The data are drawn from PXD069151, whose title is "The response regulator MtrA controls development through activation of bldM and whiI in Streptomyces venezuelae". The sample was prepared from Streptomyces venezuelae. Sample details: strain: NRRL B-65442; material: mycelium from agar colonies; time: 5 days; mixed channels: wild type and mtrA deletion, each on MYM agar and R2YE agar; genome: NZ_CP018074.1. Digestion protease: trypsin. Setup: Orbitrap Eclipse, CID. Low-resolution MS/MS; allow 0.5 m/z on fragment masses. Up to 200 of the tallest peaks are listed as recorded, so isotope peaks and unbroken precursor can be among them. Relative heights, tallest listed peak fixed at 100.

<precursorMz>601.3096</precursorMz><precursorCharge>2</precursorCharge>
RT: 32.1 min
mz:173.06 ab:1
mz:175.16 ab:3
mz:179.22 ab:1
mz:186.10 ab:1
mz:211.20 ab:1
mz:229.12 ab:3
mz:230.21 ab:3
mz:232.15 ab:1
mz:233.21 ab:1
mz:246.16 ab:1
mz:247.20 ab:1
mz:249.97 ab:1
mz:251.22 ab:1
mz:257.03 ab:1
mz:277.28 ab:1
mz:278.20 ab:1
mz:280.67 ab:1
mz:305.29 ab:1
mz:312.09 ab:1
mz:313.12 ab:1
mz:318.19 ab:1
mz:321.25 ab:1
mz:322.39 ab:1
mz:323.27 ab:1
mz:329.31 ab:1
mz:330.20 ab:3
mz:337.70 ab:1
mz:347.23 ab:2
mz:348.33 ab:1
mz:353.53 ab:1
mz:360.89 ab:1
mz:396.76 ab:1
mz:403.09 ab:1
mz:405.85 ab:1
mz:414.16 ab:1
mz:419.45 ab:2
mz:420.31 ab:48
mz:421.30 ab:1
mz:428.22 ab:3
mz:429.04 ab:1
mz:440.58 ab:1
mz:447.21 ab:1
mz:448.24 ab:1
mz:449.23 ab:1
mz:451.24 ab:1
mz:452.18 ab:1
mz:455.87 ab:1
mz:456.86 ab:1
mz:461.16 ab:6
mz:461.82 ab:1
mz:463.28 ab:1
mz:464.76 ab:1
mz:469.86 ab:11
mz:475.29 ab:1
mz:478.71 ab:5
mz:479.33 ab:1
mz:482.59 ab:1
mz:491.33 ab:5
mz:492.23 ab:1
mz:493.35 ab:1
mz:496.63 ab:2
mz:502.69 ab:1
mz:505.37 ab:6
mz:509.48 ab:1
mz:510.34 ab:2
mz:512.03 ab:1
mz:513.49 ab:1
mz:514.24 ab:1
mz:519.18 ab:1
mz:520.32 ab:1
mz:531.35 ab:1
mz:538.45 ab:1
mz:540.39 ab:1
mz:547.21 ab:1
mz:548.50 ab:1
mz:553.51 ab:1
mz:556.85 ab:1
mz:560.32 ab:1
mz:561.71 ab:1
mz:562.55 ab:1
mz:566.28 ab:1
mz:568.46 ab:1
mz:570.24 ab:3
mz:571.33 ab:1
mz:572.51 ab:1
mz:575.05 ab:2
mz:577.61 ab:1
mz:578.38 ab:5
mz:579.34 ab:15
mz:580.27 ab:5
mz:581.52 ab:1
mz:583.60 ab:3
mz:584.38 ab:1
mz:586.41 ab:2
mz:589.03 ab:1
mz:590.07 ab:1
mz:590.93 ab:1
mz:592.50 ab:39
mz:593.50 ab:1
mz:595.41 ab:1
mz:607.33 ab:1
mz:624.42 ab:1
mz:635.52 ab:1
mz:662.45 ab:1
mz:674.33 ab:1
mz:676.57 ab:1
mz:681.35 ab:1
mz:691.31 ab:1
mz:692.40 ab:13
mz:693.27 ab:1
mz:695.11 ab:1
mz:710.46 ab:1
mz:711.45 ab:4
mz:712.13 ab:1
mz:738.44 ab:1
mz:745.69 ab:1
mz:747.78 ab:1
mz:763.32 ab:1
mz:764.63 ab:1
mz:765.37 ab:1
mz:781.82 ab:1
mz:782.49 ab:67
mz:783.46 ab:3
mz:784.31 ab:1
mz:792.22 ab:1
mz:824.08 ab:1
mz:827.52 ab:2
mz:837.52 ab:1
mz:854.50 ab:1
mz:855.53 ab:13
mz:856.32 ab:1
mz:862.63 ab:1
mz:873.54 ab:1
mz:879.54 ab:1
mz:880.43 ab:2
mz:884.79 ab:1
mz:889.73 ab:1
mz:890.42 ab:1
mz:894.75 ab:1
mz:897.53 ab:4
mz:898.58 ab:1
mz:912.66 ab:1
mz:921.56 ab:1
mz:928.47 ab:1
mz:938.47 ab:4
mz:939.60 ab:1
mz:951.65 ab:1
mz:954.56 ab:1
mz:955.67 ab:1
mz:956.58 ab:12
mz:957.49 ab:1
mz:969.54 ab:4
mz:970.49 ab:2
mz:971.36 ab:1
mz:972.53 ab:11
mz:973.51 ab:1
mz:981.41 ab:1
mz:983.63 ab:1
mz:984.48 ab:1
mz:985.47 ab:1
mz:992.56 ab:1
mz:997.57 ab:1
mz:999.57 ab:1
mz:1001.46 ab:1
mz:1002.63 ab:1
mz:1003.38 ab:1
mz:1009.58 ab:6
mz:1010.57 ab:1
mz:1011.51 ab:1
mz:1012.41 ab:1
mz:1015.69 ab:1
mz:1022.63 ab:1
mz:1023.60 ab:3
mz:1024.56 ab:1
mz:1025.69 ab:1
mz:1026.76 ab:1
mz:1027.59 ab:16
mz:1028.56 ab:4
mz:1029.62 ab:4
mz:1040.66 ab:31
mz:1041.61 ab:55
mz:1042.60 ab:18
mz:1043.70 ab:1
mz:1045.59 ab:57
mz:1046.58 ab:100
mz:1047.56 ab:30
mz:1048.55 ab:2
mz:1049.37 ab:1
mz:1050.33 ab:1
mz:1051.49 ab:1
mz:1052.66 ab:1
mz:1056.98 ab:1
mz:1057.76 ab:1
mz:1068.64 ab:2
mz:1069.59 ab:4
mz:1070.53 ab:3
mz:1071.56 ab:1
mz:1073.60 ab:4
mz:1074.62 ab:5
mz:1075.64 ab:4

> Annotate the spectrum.
y7 = 782.49, b1 = 420.31, parent-H2O++ = 592.50, b7 = 1027.59, b4 = 692.40, b5 = 855.53, b6 = 956.58, b7-H2O = 1009.58, b2 = 491.33, b3 = 578.38, y6 = 711.45, b7 13C = 1028.56, b6-H2O = 938.47, y3-NH3 = 330.20, y7 13C = 783.46, y2-NH3 = 229.12, y1 = 175.16, y4 = 510.34, b4 13C = 693.27, b6-H2O 13C = 939.60, b6 13C = 957.49, b7-H2O 13C = 1010.57, b1 13C = 421.30, b2 13C = 492.23

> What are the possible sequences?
{"[+304.2071]-DASNYTAR": "confident, 99%"}

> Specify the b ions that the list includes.
b1, b2, b3, b4, b5, b6 and b7.